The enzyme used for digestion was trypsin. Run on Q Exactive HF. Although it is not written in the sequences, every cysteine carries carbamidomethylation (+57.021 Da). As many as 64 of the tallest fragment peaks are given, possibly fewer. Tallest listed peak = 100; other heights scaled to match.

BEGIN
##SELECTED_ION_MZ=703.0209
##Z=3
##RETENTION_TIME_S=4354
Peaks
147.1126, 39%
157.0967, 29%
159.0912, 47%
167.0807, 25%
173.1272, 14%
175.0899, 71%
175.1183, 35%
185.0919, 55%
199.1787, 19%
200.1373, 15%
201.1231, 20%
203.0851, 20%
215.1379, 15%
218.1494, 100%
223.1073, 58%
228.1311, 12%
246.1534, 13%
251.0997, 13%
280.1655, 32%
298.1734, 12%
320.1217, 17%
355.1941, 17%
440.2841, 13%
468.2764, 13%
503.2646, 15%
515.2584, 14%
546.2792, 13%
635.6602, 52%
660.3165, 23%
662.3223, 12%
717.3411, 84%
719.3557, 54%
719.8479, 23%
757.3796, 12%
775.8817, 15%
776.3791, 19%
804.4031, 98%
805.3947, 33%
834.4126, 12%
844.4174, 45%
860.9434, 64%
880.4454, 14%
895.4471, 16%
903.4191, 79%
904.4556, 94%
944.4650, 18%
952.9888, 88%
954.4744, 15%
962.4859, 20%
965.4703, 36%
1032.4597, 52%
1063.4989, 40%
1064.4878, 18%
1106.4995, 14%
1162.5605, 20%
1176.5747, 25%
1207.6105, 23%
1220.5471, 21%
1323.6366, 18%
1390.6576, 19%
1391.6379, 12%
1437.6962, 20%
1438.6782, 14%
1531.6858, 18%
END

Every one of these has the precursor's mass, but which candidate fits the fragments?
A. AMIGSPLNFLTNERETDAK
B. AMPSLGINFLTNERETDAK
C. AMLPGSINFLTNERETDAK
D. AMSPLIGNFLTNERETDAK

B, which is AMPSLGINFLTNERETDAK. Counting the matched b and y ions gives 11 for A, 14 for B, 11 for C and 12 for D.

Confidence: high, 99%
Interpreted peaks: 147.11 -> y1, 157.10 -> int(PS-CO), 167.08 -> int(PS-H2O), 175.09 -> a2, 185.09 -> int(PS), 200.14 -> y2-H2O, 201.12 -> y2-NH3, 203.09 -> b2, 215.14 -> int(LT), 218.15 -> y2, 280.17 -> int(PSL-H2O), 298.17 -> int(PSL), 355.19 -> int(PSLG), 468.28 -> int(PSLGI), 635.66 -> y17^3, 662.32 -> y11^2, 719.36 -> y6, 775.88 -> y13^2, 776.38 -> y13^2 13C, 804.40 -> y14^2, 860.94 -> y15^2, 895.45 -> y16-H2O^2, 904.46 -> y16^2, 944.47 -> y17-NH3^2, 952.99 -> y17^2, 1063.50 -> y9, 1176.57 -> y10, 1323.64 -> y11, 1437.70 -> y12